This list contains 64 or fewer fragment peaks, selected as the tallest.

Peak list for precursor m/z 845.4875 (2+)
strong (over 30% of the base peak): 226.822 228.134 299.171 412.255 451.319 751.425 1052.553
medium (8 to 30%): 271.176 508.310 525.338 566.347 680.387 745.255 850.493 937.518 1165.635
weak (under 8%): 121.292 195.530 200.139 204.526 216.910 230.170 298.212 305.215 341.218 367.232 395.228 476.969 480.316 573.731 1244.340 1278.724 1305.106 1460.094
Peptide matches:
1. NLALLLDSVANDK[TMTpro] (very high, 99%)
Modified residues: a TMTpro tag on K13
Theoretical neutral mass: 1688.9633 Da
Share of listed intensity explained: 70%
Bonds covered: 11 of 12
Neutral mass: 1688.960 Da
Assignments: 200.14 (a2) | 228.13 (b2) | 271.18 (a3) | 298.21 (int. LAL) | 299.17 (b3) | 305.22 (intact tag) | 395.23 (b4-NH3) | 412.26 (b4) | 451.32 (y1) | 508.31 (b5-NH3) | 525.34 (b5) | 566.35 (y2) | 680.39 (y3) | 751.43 (y4) | 850.49 (y5) | 937.52 (y6) | 1052.55 (y7) | 1165.64 (y8) | 1278.72 (y9)

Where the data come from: Protein cleavage by trypsin. The spectra were recorded on Orbitrap Fusion Lumos.